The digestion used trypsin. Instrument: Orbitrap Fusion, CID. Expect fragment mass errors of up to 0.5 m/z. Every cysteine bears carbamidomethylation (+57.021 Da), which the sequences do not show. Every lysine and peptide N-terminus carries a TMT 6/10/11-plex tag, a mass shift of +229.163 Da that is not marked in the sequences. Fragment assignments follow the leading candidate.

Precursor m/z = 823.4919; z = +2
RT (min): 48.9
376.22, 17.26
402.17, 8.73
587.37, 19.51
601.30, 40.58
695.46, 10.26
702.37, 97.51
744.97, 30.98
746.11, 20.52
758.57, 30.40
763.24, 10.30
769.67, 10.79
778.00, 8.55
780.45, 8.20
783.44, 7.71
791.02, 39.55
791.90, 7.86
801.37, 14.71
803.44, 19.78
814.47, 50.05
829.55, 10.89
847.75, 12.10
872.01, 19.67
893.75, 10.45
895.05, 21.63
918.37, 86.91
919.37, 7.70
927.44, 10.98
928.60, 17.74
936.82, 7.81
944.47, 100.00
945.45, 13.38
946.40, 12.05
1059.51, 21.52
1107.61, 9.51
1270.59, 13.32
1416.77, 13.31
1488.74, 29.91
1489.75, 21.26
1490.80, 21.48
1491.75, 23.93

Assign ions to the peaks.
m/z 376.22: y1
m/z 702.37: y3
m/z 946.40: y5
m/z 1059.51: y6
m/z 587.37: b1
m/z 829.55: b3
m/z 944.47: b4
m/z 1107.61: b5
m/z 1270.59: b6
m/z 927.44: b4-NH3
m/z 801.37: a3
m/z 814.47: precursor-H2O++
m/z 945.45: b4 isotope

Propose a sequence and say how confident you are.
KLEDYYK
Match confidence: confident

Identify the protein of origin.
Syntaxin-binding protein 3 (STXBP3, O00186), residues 214 to 220.

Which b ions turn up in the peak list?
b1, b3, b4, b5 and b6.